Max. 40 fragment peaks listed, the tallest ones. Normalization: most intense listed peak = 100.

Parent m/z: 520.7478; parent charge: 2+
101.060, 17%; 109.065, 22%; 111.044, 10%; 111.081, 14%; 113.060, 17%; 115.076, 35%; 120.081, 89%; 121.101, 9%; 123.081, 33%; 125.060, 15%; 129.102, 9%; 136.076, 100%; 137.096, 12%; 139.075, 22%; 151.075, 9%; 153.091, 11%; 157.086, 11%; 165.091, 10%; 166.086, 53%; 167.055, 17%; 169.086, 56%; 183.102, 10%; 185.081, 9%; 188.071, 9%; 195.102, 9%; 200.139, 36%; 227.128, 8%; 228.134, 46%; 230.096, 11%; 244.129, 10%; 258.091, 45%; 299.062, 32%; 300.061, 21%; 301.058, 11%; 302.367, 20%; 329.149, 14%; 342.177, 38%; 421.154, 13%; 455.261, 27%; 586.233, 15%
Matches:
- NINLPC(cam)YF (98%)
PTMs: carbamidomethylation on C6; Theoretical neutral mass: 1039.4797 Da; Precursor mass error: +1.3 ppm; Share of listed intensity explained: 51%; Measured neutral mass: 1039.481 Da; Cleavage: one end was not made by the enzyme
Marked peaks: 120.08 [F immonium], 136.08 [Y immonium], 166.09 [y1], 200.14 [a2], 228.13 [b2], 230.10 [internal PC(cam)-CO], 258.09 [internal PC(cam)], 329.15 [y2], 342.18 [b3], 421.15 [internal PC(cam)Y], 455.26 [b4], 586.23 [y4]

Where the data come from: Sample source (organism): Legionella pneumophila. Digest: trypsin. MS2 spectra: HCD, acquired on Q Exactive.